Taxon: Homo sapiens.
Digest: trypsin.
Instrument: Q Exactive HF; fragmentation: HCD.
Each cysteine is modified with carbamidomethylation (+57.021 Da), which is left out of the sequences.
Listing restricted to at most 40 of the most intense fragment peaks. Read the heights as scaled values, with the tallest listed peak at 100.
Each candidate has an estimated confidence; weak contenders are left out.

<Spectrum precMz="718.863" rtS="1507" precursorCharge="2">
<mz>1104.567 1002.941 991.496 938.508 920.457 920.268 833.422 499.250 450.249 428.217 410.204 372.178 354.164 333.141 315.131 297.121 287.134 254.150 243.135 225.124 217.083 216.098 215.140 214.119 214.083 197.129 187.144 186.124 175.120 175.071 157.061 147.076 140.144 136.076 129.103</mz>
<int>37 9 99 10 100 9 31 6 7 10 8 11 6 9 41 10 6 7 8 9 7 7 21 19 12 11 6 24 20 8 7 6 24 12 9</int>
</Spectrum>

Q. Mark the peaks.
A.
* 147.08 = a2
* 157.06 = b2-H2O
* 175.07 = b2
* 175.12 = y1
* 187.14 = int(TL-CO)
* 197.13 = int(TL-H2O)
* 214.08 = b3-H2O
* 215.14 = int(TL)
* 315.13 = b4-H2O
* 333.14 = b4
* 428.22 = b5-H2O
* 450.25 = y3
* 499.25 = b6-H2O
* 833.42 = y7
* 920.46 = y8
* 991.50 = y9
* 1104.57 = y10

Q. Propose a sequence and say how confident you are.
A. SSGTLASNPATFQR
How sure: 99%

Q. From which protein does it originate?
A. Decreased expression in renal and prostate cancer protein (DERPC, P0CG12), residues 374 to 387.

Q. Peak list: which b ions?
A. b2 and b4.

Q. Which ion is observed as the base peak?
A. m/z 920.457 is assigned as y8, that is, the last 8 residues (SNPATFQR), charge 1+.